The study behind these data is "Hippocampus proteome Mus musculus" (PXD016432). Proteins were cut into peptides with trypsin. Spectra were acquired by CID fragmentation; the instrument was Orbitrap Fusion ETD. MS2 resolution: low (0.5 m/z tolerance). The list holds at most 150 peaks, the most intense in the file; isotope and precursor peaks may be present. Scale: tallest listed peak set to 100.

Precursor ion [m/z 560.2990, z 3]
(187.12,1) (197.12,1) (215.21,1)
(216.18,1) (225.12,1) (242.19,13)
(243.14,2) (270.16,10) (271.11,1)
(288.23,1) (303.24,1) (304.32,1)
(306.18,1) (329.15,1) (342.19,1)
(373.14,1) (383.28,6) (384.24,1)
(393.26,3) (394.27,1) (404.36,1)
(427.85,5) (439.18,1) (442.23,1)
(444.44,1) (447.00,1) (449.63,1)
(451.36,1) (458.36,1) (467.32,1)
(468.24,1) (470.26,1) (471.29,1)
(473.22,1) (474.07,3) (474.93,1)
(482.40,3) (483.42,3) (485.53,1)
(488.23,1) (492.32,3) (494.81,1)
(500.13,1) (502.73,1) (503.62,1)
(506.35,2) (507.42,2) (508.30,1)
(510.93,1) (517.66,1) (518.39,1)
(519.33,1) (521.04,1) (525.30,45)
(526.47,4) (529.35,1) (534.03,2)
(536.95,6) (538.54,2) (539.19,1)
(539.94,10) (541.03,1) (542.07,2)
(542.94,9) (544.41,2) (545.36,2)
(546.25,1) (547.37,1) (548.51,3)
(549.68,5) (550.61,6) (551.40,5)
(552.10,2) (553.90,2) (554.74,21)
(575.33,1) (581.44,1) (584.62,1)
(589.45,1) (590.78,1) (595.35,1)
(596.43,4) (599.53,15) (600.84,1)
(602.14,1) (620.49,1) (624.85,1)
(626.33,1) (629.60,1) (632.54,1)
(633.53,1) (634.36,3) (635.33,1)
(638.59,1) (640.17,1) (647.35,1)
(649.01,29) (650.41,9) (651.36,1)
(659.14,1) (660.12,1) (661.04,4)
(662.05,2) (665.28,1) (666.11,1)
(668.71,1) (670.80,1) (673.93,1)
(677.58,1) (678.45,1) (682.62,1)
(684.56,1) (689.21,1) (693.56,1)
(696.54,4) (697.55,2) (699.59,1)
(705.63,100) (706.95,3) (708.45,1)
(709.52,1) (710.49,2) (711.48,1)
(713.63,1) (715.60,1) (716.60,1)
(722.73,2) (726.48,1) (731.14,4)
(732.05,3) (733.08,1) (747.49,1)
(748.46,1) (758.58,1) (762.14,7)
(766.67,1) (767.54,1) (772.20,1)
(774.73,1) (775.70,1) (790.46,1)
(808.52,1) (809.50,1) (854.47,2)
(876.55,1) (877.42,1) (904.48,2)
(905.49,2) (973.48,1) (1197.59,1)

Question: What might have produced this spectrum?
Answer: [Carbamidomethyl]-VLLVVDEPHTDWAK 85%

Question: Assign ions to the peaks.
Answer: 242.19 a2, 270.16 b2, 383.28 b3, 384.24 b3 iso1, 427.85 y7++, 482.40 b4, 483.42 y8-H2O++, 492.32 y8++, 549.68 y9++, 554.74 precursor-H2O+++, 599.53 y10++, 649.01 y11++, 696.54 b6, 697.55 b6 iso1, 705.63 y12++, 762.14 y13++, 854.47 y7, 904.48 b8-H2O

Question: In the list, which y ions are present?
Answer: y7, y8, y9, y10, y11, y12 and y13.

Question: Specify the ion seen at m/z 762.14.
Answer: That peak, m/z 762.14, is y13++: the last 13 residues (LLVVDEPHTDWAK), charge 2+.

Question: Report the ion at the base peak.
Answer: That's y12++ at m/z 705.63, in other words the last 12 residues (LVVDEPHTDWAK), charge 2+.

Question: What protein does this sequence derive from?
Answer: Synapsin-2 (Syn2, Q64332), residues 116 to 129.